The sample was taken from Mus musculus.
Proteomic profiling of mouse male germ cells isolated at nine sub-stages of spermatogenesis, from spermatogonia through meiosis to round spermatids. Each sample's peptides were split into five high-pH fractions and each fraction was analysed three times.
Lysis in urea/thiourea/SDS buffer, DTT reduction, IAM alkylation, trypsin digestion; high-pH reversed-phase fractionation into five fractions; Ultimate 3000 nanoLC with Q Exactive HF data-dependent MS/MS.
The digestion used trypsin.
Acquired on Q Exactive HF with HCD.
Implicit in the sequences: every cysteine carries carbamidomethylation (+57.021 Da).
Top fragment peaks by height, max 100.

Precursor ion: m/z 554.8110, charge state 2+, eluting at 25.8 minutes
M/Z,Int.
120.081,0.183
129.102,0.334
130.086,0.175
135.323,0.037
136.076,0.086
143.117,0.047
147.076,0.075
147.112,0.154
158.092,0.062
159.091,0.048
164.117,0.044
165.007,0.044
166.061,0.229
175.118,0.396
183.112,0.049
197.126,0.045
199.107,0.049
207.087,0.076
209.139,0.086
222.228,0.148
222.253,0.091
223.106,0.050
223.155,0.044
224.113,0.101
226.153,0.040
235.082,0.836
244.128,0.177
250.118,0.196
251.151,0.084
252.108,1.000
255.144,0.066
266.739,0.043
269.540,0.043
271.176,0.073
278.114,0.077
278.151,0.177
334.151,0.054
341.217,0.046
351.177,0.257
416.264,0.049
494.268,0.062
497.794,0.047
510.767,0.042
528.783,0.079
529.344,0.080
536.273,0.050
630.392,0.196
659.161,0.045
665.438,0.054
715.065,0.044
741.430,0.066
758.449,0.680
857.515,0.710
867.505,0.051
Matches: {"NHVQTLQLR": "99%"}
Molecular formula: C47H81N17O14 | Error: -6.7 ppm | Explained intensity: 57% | Bonds covered: 7 of 8 | Protein: Tetratricopeptide repeat domain 13 (Ttc13, A0A1L1SSC7) | Peptide ends: one end was not made by the enzyme
Fragment assignments: 158.092 = y1-17, 175.118 = y1, 224.113 = a2, 235.082 = b2-17, 252.108 = b2, 271.176 = y2-17, 334.151 = b3-17, 351.177 = b3, 416.264 = y3, 497.794 = y8(2+), 529.344 = y4, 630.392 = y5, 741.430 = y6-17, 758.449 = y6, 857.515 = y7